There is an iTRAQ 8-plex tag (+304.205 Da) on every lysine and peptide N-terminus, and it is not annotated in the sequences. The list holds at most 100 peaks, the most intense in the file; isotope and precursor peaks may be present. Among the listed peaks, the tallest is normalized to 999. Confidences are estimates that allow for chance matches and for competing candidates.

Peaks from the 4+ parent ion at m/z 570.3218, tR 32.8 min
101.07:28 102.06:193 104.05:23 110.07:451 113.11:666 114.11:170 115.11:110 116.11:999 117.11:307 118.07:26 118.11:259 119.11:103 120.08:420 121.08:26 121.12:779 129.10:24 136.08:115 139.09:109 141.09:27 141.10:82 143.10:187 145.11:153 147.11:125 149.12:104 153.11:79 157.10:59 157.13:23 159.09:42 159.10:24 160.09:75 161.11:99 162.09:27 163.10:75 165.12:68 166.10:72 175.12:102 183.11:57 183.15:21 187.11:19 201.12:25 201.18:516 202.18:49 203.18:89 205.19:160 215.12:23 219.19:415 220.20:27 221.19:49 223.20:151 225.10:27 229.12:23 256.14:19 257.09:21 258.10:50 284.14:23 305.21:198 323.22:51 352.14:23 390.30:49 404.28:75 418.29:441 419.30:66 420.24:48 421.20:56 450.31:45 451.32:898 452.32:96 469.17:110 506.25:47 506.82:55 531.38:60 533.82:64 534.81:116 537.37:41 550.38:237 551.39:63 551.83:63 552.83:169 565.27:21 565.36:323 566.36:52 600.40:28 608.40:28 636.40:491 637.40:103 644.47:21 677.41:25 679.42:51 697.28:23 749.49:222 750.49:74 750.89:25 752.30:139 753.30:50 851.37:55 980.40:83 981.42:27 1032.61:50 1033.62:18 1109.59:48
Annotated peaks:
451.32,y1
550.38,y2
679.42,y3
1109.59,y7
418.29,b1
565.36,b2
636.40,b3
749.49,b4
1032.61,b6
750.89,b10++
390.30,a1
537.37,a2
608.40,a3
421.20,int. PWH
469.17,int. HSED
752.30,int. PWHSED
102.06,immonium E
110.07,immonium H
159.09,immonium W
305.21,cleaved tag
113.11,reporter
114.11,reporter
115.11,reporter
116.11,reporter
117.11,reporter
118.11,reporter
119.11,reporter
121.12,reporter
419.30,b1 iso1
452.32,y1 iso1
551.39,y2 iso1
566.36,b2 iso1
637.40,b3 iso1
750.49,b4 iso1
753.30,int. PWHSED iso1
1033.62,b6 iso1
What it could be:
1) LFAIPWHSEDVEVK	0.99
Molecular formula: C93[13C]14H164N24[15N]2O28
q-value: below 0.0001
Taxon: Acanthochromis polyacanthus
Precursor neutral mass: 2277.258 Da
Residues whose order the peaks leave open: P5-W6, S8-D10

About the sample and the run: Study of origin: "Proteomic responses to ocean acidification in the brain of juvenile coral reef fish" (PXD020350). The material is from Acanthochromis polyacanthus. Protein digestion was performed with trypsin. The data come from Q Exactive HF.